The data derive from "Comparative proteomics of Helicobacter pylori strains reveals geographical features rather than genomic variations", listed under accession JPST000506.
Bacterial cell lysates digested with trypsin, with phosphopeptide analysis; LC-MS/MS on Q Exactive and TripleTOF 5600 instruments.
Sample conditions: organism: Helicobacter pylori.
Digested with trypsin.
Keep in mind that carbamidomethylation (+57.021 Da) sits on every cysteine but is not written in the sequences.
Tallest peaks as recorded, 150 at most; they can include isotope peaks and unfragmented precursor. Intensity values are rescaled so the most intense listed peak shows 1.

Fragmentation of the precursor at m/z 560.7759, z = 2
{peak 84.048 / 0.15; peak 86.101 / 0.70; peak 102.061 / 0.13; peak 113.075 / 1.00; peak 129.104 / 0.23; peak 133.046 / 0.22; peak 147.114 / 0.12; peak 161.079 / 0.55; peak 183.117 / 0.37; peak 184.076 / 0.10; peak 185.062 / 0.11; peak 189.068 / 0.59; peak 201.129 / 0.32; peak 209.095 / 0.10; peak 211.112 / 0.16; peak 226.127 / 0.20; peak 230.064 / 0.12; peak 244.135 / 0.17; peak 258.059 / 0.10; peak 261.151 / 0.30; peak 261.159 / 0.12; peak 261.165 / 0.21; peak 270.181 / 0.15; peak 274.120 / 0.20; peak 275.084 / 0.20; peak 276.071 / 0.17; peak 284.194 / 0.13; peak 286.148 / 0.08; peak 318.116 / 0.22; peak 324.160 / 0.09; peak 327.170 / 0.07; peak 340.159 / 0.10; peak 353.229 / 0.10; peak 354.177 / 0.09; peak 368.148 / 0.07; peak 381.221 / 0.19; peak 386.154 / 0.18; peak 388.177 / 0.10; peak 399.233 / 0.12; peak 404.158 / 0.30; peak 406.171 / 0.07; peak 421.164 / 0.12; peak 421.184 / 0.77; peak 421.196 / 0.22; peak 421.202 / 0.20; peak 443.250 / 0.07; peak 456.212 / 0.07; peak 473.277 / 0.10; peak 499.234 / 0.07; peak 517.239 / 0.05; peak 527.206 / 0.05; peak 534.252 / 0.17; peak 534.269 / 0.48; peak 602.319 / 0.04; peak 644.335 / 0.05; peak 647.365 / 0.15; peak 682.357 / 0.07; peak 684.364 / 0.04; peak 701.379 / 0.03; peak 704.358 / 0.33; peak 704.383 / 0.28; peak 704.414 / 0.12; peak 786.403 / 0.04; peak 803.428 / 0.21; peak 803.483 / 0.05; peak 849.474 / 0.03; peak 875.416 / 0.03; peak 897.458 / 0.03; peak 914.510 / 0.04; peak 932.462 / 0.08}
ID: GMEVGLICNK, 0.99
PTMs: only the fixed ones; Formula: C46H81N13O15S2; Share of listed intensity explained: 31%; Backbone bonds with an ion: 8 of 9; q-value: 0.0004; Order taken from the database: G1-M2
Matched peaks:
| m/z | ion |
|---|---|
| 147.114 | y1 |
| 261.159 | y2 |
| 421.184 | y3 |
| 534.269 | y4 |
| 647.365 | y5 |
| 704.383 | y6 |
| 189.068 | b2 |
| 318.116 | b3 |
| 129.104 | y1-H2O |
| 244.135 | y2-NH3 |
| 404.158 | y3-NH3 |
| 517.239 | y4-NH3 |
| 786.403 | y7-NH3 |
| 682.357 | b7-H2O |
| 270.181 | internal VGL |
| 133.046 | imm(C(cam)) |